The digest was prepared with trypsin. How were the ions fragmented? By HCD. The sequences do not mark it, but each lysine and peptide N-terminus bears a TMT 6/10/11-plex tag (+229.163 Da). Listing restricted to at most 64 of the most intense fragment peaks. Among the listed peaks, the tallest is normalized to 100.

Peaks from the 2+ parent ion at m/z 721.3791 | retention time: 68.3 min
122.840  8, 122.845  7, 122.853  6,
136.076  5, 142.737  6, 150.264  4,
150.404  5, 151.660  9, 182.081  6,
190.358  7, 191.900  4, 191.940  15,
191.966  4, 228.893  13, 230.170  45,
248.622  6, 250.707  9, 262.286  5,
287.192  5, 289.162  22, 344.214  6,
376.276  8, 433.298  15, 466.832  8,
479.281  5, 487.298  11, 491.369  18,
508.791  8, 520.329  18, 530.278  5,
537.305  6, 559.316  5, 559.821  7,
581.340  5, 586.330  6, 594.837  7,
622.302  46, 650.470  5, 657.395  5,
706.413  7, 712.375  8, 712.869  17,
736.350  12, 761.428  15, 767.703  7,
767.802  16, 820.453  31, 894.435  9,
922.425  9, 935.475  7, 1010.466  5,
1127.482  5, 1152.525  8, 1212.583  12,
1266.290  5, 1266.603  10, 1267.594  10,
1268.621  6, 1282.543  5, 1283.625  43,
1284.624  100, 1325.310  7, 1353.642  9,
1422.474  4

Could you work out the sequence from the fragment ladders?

From precursor m/z 721.3791 and charge 2+, the neutral mass comes to 1440.744 Da.

y series from the C-terminal end, starting value H2O + H+ (19.018):
y1 376.276: +357.258 = K(+229.16)
y2 433.298: +57.022 = G
y3 520.329: +87.031 = S
y4 706.413: +186.084 = W
y5 820.453: +114.040 = N
y6 935.475: +115.022 = D
Taking the last y ion from MH+ leaves 506.28 = a gap consistent with N + Y, after taking off the terminal +229.16

b fragments, read from the N-terminus, starting with one proton (1.007):
b1 287.192: +286.185 = G with the terminal +229.16
b2 344.214: +57.022 = G
b4 622.302: +278.088 = a gap consistent with D + Y, or M + M(+15.99)
b5 736.350: +114.048 = N
b6 922.425: +186.075 = W
From the last b ion to the whole peptide (MH+, less water): 501.32 = a stretch that the mass alone does not identify

b 344.214 plus y 935.475 differs from the neutral mass plus two protons by 163.07 = Y

The matching sequence is GGYDNWSGK, which has a calculated mass of 1440.740 Da.

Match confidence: 99%
Peak labels: 622.302 is b4+ | 230.170 is cleaved tag | 820.453 is y5+ | 520.329 is y3+ | 712.869 is precursor-NH3++ | 433.298 is y2+ | 736.350 is b5+ | 894.435 is a6+ | 922.425 is b6+ | 712.375 is precursor-H2O++ | 376.276 is y1+ | 935.475 is y6+ | 706.413 is y4+ | 344.214 is b2+ | 287.192 is b1+ | 479.281 is a3+ | 136.076 is imm. Y